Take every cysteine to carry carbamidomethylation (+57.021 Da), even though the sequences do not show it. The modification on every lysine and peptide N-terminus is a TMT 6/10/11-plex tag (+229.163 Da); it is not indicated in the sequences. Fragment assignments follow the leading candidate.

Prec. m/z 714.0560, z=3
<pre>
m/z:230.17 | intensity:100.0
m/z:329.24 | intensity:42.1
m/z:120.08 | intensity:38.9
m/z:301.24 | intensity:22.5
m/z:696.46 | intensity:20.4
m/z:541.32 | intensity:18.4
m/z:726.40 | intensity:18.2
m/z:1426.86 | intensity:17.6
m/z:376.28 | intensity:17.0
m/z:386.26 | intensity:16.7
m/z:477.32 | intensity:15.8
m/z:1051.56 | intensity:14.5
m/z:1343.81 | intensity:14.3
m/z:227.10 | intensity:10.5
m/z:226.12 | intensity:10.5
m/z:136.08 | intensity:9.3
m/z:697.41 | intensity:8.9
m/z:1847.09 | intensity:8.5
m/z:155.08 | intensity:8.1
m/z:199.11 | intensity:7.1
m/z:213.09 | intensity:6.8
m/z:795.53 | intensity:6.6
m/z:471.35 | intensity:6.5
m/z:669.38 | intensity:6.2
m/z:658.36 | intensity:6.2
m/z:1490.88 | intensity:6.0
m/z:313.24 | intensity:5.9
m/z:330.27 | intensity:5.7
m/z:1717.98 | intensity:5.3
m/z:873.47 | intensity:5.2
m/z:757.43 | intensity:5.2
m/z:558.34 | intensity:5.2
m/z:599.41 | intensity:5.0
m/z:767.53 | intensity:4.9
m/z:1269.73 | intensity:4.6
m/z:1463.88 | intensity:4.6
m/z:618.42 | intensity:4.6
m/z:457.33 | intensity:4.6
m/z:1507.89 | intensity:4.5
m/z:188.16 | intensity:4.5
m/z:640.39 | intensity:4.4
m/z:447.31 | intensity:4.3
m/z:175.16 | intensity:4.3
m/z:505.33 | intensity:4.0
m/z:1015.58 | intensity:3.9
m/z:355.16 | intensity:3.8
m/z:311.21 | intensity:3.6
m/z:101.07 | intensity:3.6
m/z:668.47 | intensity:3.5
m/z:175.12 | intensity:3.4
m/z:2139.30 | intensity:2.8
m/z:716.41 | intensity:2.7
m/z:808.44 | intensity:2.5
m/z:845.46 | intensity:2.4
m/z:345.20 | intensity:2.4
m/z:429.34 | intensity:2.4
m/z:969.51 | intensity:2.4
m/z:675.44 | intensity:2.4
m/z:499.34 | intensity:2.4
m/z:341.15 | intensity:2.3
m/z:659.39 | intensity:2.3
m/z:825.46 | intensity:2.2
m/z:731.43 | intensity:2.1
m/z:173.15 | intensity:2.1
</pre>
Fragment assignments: 376.28 [y(1)], 447.31 [y(2)], 659.39 [y(4)], 716.41 [y(5)], 845.46 [y(6)], 329.24 [b(1)], 658.36 [b(4)], 757.43 [b(5)], 969.51 [b(7)], 301.24 [a(1)], 230.17 [cleaved tag]
Best match: VDVDVPDVNIEGPDAK
Confidence: very strong
Chemical formula: C88[13C]8H156N20[15N]2O32; Error: -0.2 ppm; Cleavages seen: 9 of 15; Order not shown by the fragments: D2-D4, P6-D7, V8-I10, P13-D14

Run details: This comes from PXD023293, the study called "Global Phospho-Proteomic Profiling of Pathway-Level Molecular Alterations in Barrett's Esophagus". Species: Homo sapiens. The sample: material: esophageal biopsy; multiplexed: Barrett's esophagus, paired adjacent normal and non-Barrett's control biopsies. Protein cleavage by trypsin. Measured on Q Exactive HF-X. Multiply charged fragments may be listed at their singly charged m/z, since the data were charge-deconvoluted.